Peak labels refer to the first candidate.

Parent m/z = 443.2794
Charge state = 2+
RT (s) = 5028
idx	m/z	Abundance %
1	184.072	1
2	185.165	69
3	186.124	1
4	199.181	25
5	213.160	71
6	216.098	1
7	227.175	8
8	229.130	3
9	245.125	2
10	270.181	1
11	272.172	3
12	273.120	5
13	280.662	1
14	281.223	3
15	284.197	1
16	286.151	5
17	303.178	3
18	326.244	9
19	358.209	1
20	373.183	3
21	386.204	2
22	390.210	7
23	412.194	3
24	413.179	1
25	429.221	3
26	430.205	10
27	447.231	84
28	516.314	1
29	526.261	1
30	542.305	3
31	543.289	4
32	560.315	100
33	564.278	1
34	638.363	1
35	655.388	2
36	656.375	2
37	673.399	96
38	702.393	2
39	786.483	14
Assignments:
* 303.178 = y3
* 390.210 = y4
* 447.231 = y5
* 560.315 = y6
* 280.662 = y6++
* 673.399 = y7
* 786.483 = y8
* 213.160 = b2
* 326.244 = b3
* 229.130 = y2-NH3
* 286.151 = y3-NH3
* 373.183 = y4-NH3
* 429.221 = y5-H2O
* 430.205 = y5-NH3
* 542.305 = y6-H2O
* 543.289 = y6-NH3
* 655.388 = y7-H2O
* 656.375 = y7-NH3
* 185.165 = a2
* 199.181 = internal-LI-CO
* 216.098 = internal-SGA
* 227.175 = internal-LI
* 273.120 = internal-GSGA
* 284.197 = internal-IIG
Best hit: VLIIGSGAR [0.99]
Modifications: none; Molecular formula: C39H72N12O11; Theoretical neutral mass: 884.5444 Da; Bond coverage: 6 of 8; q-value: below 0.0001; Protein: Phosphoribosylamine--glycine ligase (purD, Q8KBV8); Position in protein: 3-11; Order not fixed by the main ion series: G7-R9

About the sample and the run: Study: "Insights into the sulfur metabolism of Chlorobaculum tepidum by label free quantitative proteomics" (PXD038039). Source organism: Chlorobaculum tepidum TLS. Recorded for this sample: material: whole cell lysate; time: 40 hours post incubation. Digest: trypsin. Fragmentation was done with HCD.